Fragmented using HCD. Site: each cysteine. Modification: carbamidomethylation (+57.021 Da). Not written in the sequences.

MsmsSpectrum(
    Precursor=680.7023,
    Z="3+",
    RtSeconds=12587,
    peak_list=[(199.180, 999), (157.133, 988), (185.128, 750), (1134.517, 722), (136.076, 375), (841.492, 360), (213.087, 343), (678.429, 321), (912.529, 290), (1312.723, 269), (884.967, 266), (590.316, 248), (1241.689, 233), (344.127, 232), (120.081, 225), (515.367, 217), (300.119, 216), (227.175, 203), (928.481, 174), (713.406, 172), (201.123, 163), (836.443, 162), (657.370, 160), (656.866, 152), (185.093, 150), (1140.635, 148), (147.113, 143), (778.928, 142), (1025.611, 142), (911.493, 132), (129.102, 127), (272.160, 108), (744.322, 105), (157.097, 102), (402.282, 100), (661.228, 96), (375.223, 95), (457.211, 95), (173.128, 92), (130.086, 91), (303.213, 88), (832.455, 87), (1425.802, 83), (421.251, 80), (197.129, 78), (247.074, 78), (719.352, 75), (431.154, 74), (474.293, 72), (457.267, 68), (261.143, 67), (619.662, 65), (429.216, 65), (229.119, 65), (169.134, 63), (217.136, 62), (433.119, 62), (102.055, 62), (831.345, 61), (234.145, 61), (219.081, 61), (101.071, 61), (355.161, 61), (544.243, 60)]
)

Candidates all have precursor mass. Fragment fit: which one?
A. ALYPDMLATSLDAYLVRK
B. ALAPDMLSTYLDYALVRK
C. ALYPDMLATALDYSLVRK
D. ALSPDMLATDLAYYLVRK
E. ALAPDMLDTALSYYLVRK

D, ALSPDMLATDLAYYLVRK. Matching the b and y ions to the spectrum gives 7 for A, 8 for B, 6 for C, 21 for D and 9 for E.

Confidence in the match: 0.99
Fragment assignments: [(129.102, "y1-H2O"), (130.086, "y1-NH3"), (136.076, "imm(Y)"), (147.113, "y1"), (157.097, "internal SP-CO"), (157.133, "a2"), (173.128, "internal LS-CO"), (185.093, "internal SP"), (185.128, "b2"), (201.123, "internal LS"), (213.087, "internal PD"), (219.081, "internal DM-CO"), (229.119, "internal DL"), (247.074, "internal DM"), (272.160, "b3"), (300.119, "internal SPD"), (303.213, "y2"), (344.127, "internal PDM"), (402.282, "y3"), (421.251, "y6++"), (457.211, "internal PDML"), (515.367, "y4"), (590.316, "y15+++"), (656.866, "y11++"), (657.370, "y11++ 13C"), (678.429, "y5"), (713.406, "y12++"), (778.928, "y13++"), (836.443, "y14++"), (841.492, "y6"), (884.967, "y15++"), (912.529, "y7"), (928.481, "y16++"), (1025.611, "y8"), (1140.635, "y9"), (1241.689, "y10"), (1312.723, "y11"), (1425.802, "y12")]